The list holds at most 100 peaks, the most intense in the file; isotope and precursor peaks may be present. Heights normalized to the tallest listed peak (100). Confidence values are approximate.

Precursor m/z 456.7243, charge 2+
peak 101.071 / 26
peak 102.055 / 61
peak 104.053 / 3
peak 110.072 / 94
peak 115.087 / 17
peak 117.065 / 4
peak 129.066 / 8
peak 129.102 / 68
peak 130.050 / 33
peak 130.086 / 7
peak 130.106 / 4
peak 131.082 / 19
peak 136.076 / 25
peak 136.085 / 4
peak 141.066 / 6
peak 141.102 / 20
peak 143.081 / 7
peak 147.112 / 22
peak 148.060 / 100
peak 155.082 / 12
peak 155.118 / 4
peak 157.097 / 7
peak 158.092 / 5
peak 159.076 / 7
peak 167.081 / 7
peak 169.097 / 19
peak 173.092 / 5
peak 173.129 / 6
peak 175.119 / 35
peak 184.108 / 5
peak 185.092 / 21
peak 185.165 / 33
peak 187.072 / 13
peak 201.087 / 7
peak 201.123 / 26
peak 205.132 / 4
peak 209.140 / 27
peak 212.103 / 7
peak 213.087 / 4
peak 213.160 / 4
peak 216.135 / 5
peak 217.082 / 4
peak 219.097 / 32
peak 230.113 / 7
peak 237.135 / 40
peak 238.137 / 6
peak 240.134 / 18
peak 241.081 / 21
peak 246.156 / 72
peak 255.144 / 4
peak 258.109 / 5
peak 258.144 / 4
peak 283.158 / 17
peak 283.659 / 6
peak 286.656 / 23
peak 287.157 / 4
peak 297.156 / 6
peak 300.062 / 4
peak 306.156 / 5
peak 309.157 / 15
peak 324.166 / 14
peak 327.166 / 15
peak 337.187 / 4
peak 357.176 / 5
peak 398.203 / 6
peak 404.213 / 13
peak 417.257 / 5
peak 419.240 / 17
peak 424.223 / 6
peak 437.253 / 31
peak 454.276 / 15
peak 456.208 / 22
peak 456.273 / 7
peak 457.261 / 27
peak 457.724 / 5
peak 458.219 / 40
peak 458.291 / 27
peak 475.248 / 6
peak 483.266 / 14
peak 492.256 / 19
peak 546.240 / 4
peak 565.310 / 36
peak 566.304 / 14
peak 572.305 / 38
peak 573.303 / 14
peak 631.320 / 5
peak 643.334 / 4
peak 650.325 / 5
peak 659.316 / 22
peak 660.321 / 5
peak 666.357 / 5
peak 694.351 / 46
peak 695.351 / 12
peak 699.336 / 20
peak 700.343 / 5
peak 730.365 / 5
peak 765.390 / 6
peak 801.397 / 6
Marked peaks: 148.060: y1+ | 219.097: y2+ | 237.135: b2+ | 324.166: b3+ | 437.253: b4+ | 565.310: b5+ | 283.158: b5++ | 694.351: b6+ | 765.390: b7+ | 130.050: y1-H2O+ | 201.087: y2-H2O+ | 306.156: b3-H2O+ | 419.240: b4-H2O+ | 209.140: a2+ | 666.357: a6+ | 101.071: immonium Q | 102.055: immonium E | 110.072: immonium H | 238.137: b2+ isotope | 283.659: b5++ isotope | 695.351: b6+ isotope
Likeliest peptide: HVSIQEAE
Probability: 99%
Modified residues: none | Molecular formula: C38H61N11O15 | Calculated mass: 911.4349 Da | Intensity explained: 38% | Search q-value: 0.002 | Source protein: Ras-related protein Rab-21 (RAB21, Q9UL25) | Position in protein: 141-148 | Neutral mass: 911.434 Da | Cleavage: one end was not made by the enzyme | Order not shown by the fragments: H1-V2

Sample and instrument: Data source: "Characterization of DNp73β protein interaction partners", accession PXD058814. The biological material was derived from Homo sapiens. Sample details: strain: Saos-2; material: cells; genotype: adenoviral overexpression of DNp73beta; extract: co-immunoprecipitate. Protein cleavage by trypsin. Fragment spectra were generated by HCD and measured on Q Exactive HF.